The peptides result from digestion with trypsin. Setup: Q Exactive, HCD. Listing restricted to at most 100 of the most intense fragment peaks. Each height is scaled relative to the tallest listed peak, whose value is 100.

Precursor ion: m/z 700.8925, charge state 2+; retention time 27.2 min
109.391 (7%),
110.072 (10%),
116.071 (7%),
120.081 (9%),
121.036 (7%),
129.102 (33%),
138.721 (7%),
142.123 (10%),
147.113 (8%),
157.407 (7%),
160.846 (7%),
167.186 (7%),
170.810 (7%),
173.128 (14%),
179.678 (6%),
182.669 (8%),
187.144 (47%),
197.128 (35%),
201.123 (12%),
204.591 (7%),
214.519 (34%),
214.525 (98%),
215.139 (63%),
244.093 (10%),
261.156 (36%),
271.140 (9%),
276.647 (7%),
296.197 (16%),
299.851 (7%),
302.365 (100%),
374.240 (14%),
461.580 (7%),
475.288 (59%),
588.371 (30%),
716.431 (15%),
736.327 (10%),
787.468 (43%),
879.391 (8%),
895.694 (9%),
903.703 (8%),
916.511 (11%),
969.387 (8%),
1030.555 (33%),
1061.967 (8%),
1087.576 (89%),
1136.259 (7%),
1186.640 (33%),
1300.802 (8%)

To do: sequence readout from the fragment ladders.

Given a precursor m/z of 700.8925 and a charge of 2+, the neutral mass equals 1399.770 Da.

y-ion ladder, read starting at the C-terminus, from H2O plus a proton (19.018):
y1 147.113: +128.095 = K
y2 261.156: +114.043 = N
y3 374.240: +113.084 = L/I
y4 475.288: +101.048 = T
y5 588.371: +113.083 = L/I
y6 716.431: +128.060 = Q
y7 787.468: +71.037 = A
y8 916.511: +129.043 = E
y9 1030.555: +114.044 = N
y10 1087.576: +57.021 = G
y11 1186.640: +99.064 = V
The last y ion falls 214.14 short of MH+, which corresponds to possibly L/I + T

Combined: [gap 214.14]VGNEAQLTLNK. These steps give only the mass of each gap. L is written for L/I.

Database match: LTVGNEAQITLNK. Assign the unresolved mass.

- LT: calculated 214.132, observed 214.14
The peptide's calculated mass is 1399.767 Da.

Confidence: 0.99
Fragment matches:
129.102 y1-H2O+
147.113 y1+
173.128 internal TV-CO
187.144 a2+
197.128 b2-H2O+
201.123 internal TV
215.139 b2+
244.093 internal NE
261.156 y2+
271.140 internal VGN
296.197 b3-H2O+
374.240 y3+
475.288 y4+
588.371 y5+
716.431 y6+
787.468 y7+
916.511 y8+
1030.555 y9+
1087.576 y10+
1186.640 y11+